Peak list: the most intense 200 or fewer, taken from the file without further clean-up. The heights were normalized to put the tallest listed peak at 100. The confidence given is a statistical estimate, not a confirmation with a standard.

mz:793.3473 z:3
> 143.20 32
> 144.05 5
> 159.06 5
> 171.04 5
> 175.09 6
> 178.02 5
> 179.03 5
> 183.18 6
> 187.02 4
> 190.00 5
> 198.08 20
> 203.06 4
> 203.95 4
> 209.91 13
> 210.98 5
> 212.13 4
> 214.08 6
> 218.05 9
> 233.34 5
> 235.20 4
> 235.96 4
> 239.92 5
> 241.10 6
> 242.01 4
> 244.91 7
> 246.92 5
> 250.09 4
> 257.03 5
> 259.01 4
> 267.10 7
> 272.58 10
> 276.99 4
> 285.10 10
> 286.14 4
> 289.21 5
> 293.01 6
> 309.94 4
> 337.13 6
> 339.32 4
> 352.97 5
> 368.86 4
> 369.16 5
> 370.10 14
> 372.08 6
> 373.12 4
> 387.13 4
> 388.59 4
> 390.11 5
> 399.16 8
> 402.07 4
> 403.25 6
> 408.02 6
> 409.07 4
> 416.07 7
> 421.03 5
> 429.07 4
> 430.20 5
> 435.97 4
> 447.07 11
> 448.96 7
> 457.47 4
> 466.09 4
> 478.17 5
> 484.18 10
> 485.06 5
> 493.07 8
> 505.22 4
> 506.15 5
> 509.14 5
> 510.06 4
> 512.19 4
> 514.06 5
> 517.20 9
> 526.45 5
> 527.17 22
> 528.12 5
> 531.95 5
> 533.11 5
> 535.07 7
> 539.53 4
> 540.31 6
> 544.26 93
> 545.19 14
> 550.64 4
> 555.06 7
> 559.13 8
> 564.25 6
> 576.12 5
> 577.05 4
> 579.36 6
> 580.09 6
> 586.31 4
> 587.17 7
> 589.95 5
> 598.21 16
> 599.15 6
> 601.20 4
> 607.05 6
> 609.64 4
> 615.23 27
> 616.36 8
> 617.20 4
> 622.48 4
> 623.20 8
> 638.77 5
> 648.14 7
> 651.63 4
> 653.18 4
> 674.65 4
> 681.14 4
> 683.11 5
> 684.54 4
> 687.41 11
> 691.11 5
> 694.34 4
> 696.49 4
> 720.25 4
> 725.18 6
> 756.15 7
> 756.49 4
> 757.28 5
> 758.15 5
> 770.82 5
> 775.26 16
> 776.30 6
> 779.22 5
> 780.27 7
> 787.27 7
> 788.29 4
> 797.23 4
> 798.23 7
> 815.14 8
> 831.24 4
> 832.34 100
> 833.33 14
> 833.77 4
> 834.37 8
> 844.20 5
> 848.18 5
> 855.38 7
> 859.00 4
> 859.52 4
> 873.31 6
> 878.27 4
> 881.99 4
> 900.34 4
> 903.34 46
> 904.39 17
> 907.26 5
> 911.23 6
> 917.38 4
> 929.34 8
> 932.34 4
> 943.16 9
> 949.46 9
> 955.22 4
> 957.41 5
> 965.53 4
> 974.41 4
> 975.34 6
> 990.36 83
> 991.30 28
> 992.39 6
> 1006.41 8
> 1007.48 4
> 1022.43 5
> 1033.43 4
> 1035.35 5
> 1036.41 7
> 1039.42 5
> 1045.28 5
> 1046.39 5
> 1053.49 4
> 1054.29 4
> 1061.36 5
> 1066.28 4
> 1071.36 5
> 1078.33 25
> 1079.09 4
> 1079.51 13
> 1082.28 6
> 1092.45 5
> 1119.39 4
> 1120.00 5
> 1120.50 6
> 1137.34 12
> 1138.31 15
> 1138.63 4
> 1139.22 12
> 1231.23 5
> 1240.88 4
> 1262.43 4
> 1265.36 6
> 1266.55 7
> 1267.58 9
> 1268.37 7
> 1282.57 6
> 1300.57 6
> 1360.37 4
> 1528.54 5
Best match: (+57.02)-INNC(+57.02)KFDEYFSAGC(+57.02)APGSQR (confidence 70%)
Interpreted peaks: y8 at 832.34, y5 at 544.26, y10 or y17^2+ at 990.36, y9 at 903.34, b2^2+ or a1 at 143.20, y6 at 615.23, b8 at 1078.33, y5-NH3 at 527.17, y9 isotope at 904.39, y7 at 775.26, y6-NH3 at 598.21, y5 isotope at 545.19, y8 isotope at 833.33, y11 at 1137.34, y4 at 447.07, b2 at 285.10, y5^2+ at 272.58, b7 at 949.46, b4 at 559.13, y6 isotope at 616.36, b3 at 399.16, y1 at 175.09, y12 at 1300.57, y7 isotope at 776.30, y6-NH3 isotope at 599.15, y3 at 390.11, a2 at 257.03, y5-NH3 isotope at 528.12, b1 at 171.04

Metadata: The proteins underwent trypsin digestion. Peptides were fragmented with HCD. Fragment m/z values are accurate only to about 0.5.